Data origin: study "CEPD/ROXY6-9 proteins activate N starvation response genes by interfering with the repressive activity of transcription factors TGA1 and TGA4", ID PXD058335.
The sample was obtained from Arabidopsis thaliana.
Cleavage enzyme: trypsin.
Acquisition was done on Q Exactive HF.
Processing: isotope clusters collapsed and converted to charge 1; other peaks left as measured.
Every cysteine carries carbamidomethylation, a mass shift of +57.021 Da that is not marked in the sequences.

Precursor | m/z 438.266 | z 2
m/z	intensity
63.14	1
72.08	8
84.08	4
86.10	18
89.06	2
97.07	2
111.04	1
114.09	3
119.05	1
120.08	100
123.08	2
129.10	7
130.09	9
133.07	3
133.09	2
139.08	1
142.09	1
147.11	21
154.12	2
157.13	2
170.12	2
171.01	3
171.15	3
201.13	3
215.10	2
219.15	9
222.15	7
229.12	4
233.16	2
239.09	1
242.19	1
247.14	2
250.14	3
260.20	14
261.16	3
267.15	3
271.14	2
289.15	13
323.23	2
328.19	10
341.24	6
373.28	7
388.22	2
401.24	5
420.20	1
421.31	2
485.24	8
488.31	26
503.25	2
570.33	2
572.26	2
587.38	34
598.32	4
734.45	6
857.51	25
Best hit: [+27.9949]-LFVDILK, 0.80
Precursor neutral mass: 874.517 Da
Identified fragments:
72.08: imm(V)
84.08: imm(K-NH3)
86.10: imm(L/I)
114.09: a1
120.08: imm(F)
129.10: y1-H2O
130.09: y1-NH3
142.09: b1
147.11: y1
201.13: internal-DI-CO
215.10: internal-VD
219.15: internal-FV-CO
229.12: internal-DI
242.19: y2-H2O
247.14: internal-FV
260.20: y2
261.16: a2
271.14: b2-H2O
289.15: b2
328.19: internal-VDI
373.28: y3
388.22: b3
485.24: b4-H2O
488.31: y4
503.25: b4
587.38: y5
598.32: b5-H2O
734.45: y6